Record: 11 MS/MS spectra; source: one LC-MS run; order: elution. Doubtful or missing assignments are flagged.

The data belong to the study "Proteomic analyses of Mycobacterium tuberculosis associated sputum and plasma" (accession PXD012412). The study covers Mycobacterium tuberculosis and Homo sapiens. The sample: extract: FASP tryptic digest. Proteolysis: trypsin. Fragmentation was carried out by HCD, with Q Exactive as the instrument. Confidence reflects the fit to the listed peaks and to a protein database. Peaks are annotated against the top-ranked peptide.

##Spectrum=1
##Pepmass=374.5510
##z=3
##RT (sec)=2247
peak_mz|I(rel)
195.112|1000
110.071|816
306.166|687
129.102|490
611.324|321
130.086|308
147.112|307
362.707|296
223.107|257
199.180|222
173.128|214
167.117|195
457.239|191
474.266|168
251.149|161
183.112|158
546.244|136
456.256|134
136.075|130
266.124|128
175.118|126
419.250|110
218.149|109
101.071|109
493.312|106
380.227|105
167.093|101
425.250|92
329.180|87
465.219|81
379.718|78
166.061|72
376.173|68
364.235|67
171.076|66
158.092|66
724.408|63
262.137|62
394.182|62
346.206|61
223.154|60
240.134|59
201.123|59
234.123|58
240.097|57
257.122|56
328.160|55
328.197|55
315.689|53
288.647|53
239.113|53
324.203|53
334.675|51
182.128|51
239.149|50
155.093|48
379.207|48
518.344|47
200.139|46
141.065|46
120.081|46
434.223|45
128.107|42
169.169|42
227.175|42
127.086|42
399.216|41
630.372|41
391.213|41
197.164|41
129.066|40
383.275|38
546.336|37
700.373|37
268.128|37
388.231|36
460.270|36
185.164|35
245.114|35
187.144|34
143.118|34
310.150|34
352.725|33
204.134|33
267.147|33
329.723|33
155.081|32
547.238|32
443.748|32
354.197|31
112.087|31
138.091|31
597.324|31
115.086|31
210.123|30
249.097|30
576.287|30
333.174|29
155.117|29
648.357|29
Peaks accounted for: 147.112: y1+ +K; 204.134: y2+ +G; 333.174: y3+ +E; 167.093: y3++; 379.207: y7++; 251.149: b2+ +HL; 364.235: b3+ +L; 346.206: b6++ +LVD; 129.102: y1-H2O+; 130.086: y1-NH3+; 223.154: a2+; 110.071: imm(H)
Interpretation: HLLLVDPEGK via the M+1 peak - very weak, 30%

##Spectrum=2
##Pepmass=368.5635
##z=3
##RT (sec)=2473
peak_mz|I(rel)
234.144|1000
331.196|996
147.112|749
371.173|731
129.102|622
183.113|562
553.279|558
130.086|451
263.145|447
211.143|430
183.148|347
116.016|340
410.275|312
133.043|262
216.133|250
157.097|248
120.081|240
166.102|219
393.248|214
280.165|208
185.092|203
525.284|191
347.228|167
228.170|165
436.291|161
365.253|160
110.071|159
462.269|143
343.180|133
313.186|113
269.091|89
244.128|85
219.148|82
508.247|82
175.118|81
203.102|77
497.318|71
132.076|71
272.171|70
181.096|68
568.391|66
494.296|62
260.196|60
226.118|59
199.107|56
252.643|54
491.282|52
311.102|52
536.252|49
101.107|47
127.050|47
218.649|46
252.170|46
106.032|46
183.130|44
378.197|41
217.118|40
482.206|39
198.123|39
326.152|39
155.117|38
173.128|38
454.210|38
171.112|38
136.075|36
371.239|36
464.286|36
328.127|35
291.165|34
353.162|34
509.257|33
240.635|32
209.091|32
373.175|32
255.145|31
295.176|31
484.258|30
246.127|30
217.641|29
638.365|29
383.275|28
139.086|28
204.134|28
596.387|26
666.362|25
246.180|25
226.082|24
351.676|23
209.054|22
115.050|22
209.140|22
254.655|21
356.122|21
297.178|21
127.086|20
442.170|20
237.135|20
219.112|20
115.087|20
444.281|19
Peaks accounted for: 175.118: y1+ +R; 272.171: y2+ +P; 371.239: y3+ +V; 254.655: y4++ +H; 383.275: b3+ +RIL; 497.318: b4+ +N; 596.387: b5+ +V; 255.145: y2-NH3+; 127.086: b2-NH3++; 568.391: a5+; 110.071: imm(H)
Interpretation: RILNVHVPR - weak, 50%

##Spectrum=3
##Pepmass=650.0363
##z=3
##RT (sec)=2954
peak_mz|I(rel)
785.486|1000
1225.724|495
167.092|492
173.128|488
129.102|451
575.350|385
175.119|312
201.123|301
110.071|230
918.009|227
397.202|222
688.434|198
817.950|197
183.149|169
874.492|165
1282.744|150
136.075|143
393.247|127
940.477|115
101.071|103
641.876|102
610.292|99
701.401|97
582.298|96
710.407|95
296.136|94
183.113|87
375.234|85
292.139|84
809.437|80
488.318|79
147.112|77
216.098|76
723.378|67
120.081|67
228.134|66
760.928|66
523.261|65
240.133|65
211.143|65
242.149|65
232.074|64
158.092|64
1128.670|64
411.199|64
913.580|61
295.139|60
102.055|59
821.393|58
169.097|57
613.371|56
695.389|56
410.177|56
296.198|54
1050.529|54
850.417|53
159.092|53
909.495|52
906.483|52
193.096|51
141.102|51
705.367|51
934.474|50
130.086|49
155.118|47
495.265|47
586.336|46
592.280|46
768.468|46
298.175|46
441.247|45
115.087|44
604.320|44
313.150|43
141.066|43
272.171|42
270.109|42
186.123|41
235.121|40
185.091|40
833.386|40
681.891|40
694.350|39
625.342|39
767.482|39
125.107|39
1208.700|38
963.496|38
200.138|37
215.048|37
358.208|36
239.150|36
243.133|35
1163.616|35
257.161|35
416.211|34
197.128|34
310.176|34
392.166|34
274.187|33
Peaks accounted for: 175.119: y1+ +R; 274.187: y2+ +V; 375.234: y3+ +T; 488.318: y4+ +I; 575.350: y5+ +S; 688.434: y6+ +L; 785.486: y7+ +P; 393.247: y7++; 913.580: y8+ +K; 1128.670: y10+ +SQ; 1225.724: y11+ +P; 613.371: y11++; 710.407: y12++ +H[Carbamidomethyl]; 760.928: y13++ +T; 817.950: y14++ +N; 874.492: y15++ +I; 918.009: y16++ +S; 201.123: b2+ +LS; 723.378: b6+; 1163.616: b10+; 158.092: y1-NH3+; 257.161: y2-NH3+; 358.208: y3-NH3+; 767.482: y7-H2O+; 1208.700: y11-NH3+; 701.401: y12-H2O++; 809.437: y14-NH3++; 909.495: y16-NH3++; 183.113: b2-H2O+; 296.198: b3-H2O+; 705.367: b6-H2O+; 173.128: a2+; 183.149: internal PL-CO; 185.091: internal PS; 200.138: internal IN-CO; 211.143: internal PL; 216.098: internal NT; 228.134: internal IN; 292.139: internal H[Carbamidomethyl]P; 295.139: internal PSQ-H2O; 296.136: internal TH[Carbamidomethyl]; 298.175: internal PLS; 313.150: internal PSQ; 392.166: internal NTH[Carbamidomethyl]-H2O; 410.177: internal NTH[Carbamidomethyl]; 416.211: internal SINT; 441.247: internal PSQK; 523.261: internal INTH[Carbamidomethyl]; 101.071: imm(Q); 110.071: imm(H)
Interpretation: LSINTH[Carbamidomethyl]PSQKPLSITVR - moderate, 75%

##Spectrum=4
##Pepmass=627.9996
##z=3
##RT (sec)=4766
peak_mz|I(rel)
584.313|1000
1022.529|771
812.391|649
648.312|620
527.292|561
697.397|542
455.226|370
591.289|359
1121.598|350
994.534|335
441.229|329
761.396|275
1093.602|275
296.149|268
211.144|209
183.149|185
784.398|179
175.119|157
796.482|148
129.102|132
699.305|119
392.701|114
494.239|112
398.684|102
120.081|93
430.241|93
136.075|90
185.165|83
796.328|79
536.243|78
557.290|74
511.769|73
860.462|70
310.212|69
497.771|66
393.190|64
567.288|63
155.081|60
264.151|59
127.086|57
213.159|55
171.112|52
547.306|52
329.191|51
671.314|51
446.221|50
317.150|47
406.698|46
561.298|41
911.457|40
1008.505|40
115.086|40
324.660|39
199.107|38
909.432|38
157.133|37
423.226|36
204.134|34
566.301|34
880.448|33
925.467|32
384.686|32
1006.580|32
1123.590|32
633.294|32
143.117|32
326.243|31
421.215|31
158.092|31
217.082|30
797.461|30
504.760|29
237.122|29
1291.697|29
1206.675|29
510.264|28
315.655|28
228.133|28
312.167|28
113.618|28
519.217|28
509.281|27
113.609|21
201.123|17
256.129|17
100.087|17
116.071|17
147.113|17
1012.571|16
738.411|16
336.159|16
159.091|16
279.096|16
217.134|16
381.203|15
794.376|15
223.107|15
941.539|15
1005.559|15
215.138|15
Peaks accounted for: 175.119: y1+ +R; 393.190: y3+ +AM[Oxidation]; 494.239: y4+ +T; 591.289: y5+ +P; 296.149: y5++; 648.312: y6+ +G; 324.660: y6++; 761.396: y7+ +L; 381.203: y7++; 860.462: y8+ +V; 421.215: b3+ +TYR; 536.243: b4+ +D; 699.305: b5+ +Y; 812.391: b6+ +L; 406.698: b6++; 909.432: b7+ +P; 455.226: b7++; 1022.529: b8+ +L; 511.769: b8++; 1121.598: b9+ +V; 561.298: b9++; 1291.697: b11+ +LG; 158.092: y1-NH3+; 329.191: y3-CH4SO+; 430.241: y4-CH4SO+; 264.151: y5-CH4SO++; 584.313: y6-CH4SO+; 315.655: y6-H2O++; 697.397: y7-CH4SO+; 527.292: y10-NH3++; 519.217: b4-NH3+; 794.376: b6-H2O+; 446.221: b7-H2O++; 237.122: a2+; 671.314: a5+; 784.398: a6+; 994.534: a8+; 1093.602: a9+; 127.086: internal GP-CO; 143.117: internal LG-CO; 155.081: internal GP; 171.112: internal LG; 183.149: internal LP-CO; 185.165: internal LV-CO; 199.107: internal PT; 211.144: internal LP; 213.159: internal LV; 256.129: internal GPT; 279.096: internal DY; 310.212: internal PLV; 326.243: internal LVL; 136.075: imm(Y)
Interpretation: TYRDYLPLVLGPTAM[Oxidation]R - very strong, 99%
Monoisotopic mass: 1880.9819 Da
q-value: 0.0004
From protein: Myeloperoxidase (MPO, P05164)
Protein positions: 458-473
Protein's organism: Homo sapiens

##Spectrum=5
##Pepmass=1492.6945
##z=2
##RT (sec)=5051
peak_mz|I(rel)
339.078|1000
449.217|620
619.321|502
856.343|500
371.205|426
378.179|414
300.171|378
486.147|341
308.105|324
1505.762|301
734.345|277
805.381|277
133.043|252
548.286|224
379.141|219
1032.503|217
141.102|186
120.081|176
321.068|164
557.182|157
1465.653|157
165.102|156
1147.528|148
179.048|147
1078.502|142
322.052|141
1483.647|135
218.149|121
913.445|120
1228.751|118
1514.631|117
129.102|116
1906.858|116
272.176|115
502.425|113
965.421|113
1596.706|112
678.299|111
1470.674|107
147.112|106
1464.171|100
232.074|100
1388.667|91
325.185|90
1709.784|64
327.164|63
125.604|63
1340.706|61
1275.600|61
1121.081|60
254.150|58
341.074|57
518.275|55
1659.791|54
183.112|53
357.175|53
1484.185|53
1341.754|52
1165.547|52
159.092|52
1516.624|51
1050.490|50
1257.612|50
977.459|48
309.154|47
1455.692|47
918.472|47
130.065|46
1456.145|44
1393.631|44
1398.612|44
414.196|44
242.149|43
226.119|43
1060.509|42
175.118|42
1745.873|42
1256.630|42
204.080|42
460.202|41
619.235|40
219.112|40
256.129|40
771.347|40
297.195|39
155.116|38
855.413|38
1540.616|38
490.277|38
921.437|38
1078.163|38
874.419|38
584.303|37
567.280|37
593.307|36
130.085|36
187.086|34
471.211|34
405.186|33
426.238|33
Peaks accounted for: 147.112: y1+ +K; 218.149: y2+ +A; 378.179: y3+ +C[Carbamidomethyl]; 449.217: y4+ +A; 548.286: y5+ +V; 619.321: y6+ +A; 734.345: y7+ +D; 805.381: y8+ +A; 918.472: y9+ +I; 1032.503: y10+ +N; 1147.528: y11+ +D; 1275.600: y12+ +Q; 1388.667: y13+ +L; 1393.631: y26++; 256.129: b3+ +TPG; 327.164: b4+ +A; 426.238: b5+ +V; 771.347: b8+ +NAC[Carbamidomethyl]; 965.421: b9+ +H[Carbamidomethyl]; 1078.502: b10+ +L; 1165.547: b11+ +S; 1483.647: b14+ +C[Carbamidomethyl]SA; 1596.706: b15+ +L; 1709.784: b16+ +L; 855.413: b16++; 129.102: y1-H2O+; 130.085: y1-NH3+; 1257.612: y12-H2O+; 309.154: b4-H2O+; 593.307: b7-H2O+; 1060.509: b10-H2O+; 1465.653: b14-H2O+; 1484.185: p-NH3++; 226.119: internal PGA; 242.149: internal AVA; 325.185: internal PGAV; 357.175: internal LQD; 414.196: internal DNIA; 133.043: imm(C(cam))
Interpretation: TPGAVNAC[Carbamidomethyl]H[Carbamidomethyl]LSC[Carbamidomethyl]SALLQDNIADAVAC[Carbamidomethyl]AK - strong, 90%
Monoisotopic mass: 2983.3950 Da
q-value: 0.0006
From protein: Lysozyme C (LYZ, P61626)
Protein positions: 88-115
Protein's organism: Homo sapiens

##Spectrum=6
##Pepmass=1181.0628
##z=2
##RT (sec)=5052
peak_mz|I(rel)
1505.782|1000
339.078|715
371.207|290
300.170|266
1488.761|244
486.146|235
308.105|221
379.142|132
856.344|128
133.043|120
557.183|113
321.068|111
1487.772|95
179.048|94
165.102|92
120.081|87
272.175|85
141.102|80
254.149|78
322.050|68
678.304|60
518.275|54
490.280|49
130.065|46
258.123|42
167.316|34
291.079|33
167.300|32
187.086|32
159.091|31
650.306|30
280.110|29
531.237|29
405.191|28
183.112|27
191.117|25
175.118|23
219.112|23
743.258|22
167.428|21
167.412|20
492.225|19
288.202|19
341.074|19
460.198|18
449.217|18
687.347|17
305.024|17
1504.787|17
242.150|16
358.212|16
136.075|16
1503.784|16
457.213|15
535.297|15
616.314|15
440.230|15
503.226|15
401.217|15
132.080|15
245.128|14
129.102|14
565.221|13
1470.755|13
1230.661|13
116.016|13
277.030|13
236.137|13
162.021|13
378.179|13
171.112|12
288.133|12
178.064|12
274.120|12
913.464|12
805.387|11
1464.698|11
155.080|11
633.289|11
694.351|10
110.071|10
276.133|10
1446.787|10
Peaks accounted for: 175.118: y1+ +R; 650.306: b6+; 457.213: y4-NH3+; 187.086: b2-H2O+; 633.289: b6-NH3+; 110.071: imm(H); 120.081: imm(F)
Interpretation: GFNPHPSRFMDLDELQNQGR via the M+3 peak - weak, 55%

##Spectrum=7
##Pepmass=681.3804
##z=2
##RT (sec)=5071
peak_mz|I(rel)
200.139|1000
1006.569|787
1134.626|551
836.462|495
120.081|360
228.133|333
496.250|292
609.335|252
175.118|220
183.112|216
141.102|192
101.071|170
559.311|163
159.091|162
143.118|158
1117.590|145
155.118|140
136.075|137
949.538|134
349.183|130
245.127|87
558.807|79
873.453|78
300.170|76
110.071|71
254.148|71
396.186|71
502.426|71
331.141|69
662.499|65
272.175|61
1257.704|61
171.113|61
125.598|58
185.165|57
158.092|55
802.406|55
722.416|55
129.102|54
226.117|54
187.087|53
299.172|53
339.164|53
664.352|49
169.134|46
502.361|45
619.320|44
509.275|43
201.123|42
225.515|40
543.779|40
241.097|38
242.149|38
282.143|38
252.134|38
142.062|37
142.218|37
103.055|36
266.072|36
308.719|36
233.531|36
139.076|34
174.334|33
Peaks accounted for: 175.118: y1+ +R; 349.183: y3+ +SS; 496.250: y4+ +F; 609.335: y5+ +L; 722.416: y6+ +L; 836.462: y7+ +N; 949.538: y8+ +I; 1006.569: y9+ +G; 1134.626: y10+ +Q; 228.133: b2+ +NI; 158.092: y1-NH3+; 245.127: y2-NH3+; 1117.590: y10-NH3+; 558.807: y10-H2O++; 559.311: y10-NH3++; 339.164: b3-NH3+; 396.186: b4-NH3+; 509.275: b5-NH3+; 200.139: a2+; 143.118: internal GI-CO; 171.113: internal GI; 242.149: internal IQ; 299.172: internal IQG; 101.071: imm(Q); 120.081: imm(F)
Interpretation: NIQGINLLFSSR - very strong, 99%
Monoisotopic mass: 1360.7463 Da
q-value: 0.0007

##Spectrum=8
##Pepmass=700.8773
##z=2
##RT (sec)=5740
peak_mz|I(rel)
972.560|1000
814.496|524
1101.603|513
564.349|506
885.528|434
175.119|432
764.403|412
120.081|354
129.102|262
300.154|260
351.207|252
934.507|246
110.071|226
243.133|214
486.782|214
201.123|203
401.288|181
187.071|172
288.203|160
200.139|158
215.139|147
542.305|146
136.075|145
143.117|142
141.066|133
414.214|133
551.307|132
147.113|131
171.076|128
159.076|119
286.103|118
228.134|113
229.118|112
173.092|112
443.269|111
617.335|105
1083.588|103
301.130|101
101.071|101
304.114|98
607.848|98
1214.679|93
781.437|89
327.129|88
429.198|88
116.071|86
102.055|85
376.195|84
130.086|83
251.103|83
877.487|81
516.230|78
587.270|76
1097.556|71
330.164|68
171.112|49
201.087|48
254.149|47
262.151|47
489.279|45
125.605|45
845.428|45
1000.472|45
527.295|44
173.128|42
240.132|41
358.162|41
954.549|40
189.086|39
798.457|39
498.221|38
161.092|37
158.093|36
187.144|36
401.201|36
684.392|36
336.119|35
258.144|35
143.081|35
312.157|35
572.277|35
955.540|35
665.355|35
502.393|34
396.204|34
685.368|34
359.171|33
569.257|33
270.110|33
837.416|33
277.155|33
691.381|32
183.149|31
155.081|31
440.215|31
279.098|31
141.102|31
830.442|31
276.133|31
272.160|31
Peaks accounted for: 175.119: y1+ +R; 288.203: y2+ +L; 401.288: y3+ +I; 564.349: y4+ +Y; 814.496: y6+ +LH; 885.528: y7+ +A; 443.269: y7++; 972.560: y8+ +S; 486.782: y8++; 1101.603: y9+ +E; 551.307: y9++; 1214.679: y10+ +L; 607.848: y10++; 665.355: y11++ +D; 187.071: b2+ +AD; 300.154: b3+ +L; 429.198: b4+ +E; 516.230: b5+ +S; 587.270: b6+ +A; 837.416: b8+ +LH; 1000.472: b9+ +Y; 158.093: y1-NH3+; 954.549: y8-H2O+; 955.540: y8-NH3+; 1083.588: y9-H2O+; 542.305: y9-H2O++; 498.221: b5-H2O+; 569.257: b6-H2O+; 159.076: a2+; 272.160: a3+; 401.201: a4+; 201.123: internal DL-CO; 215.139: internal LE-CO; 229.118: internal DL; 243.133: internal LE; 277.155: internal YI; 301.130: internal HY; 312.157: internal LES-H2O; 330.164: internal LES; 358.162: internal DLE; 414.214: internal LHY; 527.295: internal LHYI; 102.055: imm(E); 110.071: imm(H); 136.075: imm(Y)
Interpretation: ADLESALHYILR - very strong, 99%
Monoisotopic mass: 1399.7460 Da
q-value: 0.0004
From protein: Sulfhydryl oxidase 1 (QSOX1, O00391)
Protein positions: 302-313
Protein's organism: Homo sapiens

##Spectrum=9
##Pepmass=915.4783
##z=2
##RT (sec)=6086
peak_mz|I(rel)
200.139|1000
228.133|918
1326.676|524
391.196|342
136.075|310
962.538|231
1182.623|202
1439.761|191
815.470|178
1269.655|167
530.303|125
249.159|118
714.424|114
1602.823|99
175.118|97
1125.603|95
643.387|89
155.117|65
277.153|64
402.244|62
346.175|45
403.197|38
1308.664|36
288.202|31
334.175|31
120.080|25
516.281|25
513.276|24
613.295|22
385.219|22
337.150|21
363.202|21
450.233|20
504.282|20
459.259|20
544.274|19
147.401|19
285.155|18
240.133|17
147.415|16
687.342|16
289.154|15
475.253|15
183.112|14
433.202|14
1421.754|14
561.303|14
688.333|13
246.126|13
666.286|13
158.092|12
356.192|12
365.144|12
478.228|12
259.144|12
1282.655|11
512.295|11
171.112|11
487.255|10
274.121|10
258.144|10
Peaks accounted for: 175.118: y1+ +R; 1269.655: y12+; 1326.676: y13+ +G; 1439.761: y14+ +L; 391.196: b3+ +[Carbamidomethyl]-VSF; 504.282: b4+ +L; 561.303: b5+ +G; 158.092: y1-NH3+; 1308.664: y13-H2O+; 1421.754: y14-H2O+; 363.202: a3+; 120.080: imm(F)
Interpretation: [Carbamidomethyl]-VSFLGAQLPPEVAAM[Oxidation]AR - very weak, 35%

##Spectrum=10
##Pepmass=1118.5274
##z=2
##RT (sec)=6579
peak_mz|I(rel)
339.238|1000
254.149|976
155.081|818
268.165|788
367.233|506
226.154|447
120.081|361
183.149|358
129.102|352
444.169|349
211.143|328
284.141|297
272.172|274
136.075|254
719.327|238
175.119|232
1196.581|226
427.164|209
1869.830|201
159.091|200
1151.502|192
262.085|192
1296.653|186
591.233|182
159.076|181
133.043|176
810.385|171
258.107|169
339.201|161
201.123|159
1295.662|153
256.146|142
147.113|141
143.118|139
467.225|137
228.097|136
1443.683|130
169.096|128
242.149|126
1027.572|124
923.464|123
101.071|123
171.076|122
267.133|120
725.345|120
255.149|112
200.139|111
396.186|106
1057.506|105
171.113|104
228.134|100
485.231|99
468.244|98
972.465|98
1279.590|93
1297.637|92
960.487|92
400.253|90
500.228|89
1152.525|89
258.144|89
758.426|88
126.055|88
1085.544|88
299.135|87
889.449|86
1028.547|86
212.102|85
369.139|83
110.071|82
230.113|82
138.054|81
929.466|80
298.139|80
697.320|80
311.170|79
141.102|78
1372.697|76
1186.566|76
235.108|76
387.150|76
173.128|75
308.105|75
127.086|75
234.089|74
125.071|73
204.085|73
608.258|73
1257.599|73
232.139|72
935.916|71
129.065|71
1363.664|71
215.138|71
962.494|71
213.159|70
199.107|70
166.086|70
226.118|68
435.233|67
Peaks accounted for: 166.086: y1+ +F; 267.133: y2+ +T; 427.164: y3+ +C[Carbamidomethyl]; 1151.502: y9+; 1279.590: y10+ +K; 1869.830: y14+; 211.143: b2+ +IP; 268.165: b3+ +G; 367.233: b4+ +V; 810.385: b7+ +PWC[Carbamidomethyl]; 1085.544: b9+ +FK; 183.149: a2+; 339.238: a4+; 254.149: internal PGV; 339.201: internal PLQ; 369.139: internal E[Carbamidomethyl]AE-H2O; 387.150: internal E[Carbamidomethyl]AE; 444.169: internal PWC[Carbamidomethyl]; 591.233: internal PWC[Carbamidomethyl]F; 719.327: internal PWC[Carbamidomethyl]FK; 725.345: internal PLQE[Carbamidomethyl]AE; 101.071: imm(Q); 120.081: imm(F); 133.043: imm(C(cam)); 159.091: imm(W)
Interpretation: IPGVPWC[Carbamidomethyl]FKPLQE[Carbamidomethyl]AEC[Carbamidomethyl]TF - very weak, 35%; or IPGVPWC[Carbamidomethyl]FKPLQEAE[Carbamidomethyl]C[Carbamidomethyl]TF - very weak, 35%
These differ only in where the modification sits.

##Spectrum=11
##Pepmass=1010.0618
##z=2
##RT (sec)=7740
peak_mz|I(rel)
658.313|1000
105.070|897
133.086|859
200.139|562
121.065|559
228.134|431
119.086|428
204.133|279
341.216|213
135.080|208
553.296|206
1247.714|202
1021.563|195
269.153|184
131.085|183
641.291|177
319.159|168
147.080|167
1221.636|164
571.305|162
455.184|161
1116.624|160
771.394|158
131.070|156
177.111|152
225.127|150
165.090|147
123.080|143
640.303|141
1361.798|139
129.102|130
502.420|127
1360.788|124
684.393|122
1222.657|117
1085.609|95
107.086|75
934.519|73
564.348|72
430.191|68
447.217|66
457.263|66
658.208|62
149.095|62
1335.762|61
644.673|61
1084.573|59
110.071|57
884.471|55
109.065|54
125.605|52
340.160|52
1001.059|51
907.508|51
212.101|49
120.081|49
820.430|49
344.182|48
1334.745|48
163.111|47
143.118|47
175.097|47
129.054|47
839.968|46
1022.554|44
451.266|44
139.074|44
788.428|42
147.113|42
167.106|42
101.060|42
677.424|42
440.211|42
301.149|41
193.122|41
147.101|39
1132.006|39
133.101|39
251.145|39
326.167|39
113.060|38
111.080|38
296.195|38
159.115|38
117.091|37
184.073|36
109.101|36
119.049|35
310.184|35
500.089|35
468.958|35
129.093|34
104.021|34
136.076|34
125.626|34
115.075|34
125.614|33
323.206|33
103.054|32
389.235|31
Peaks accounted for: no ion series assigned
Interpretation: no confident match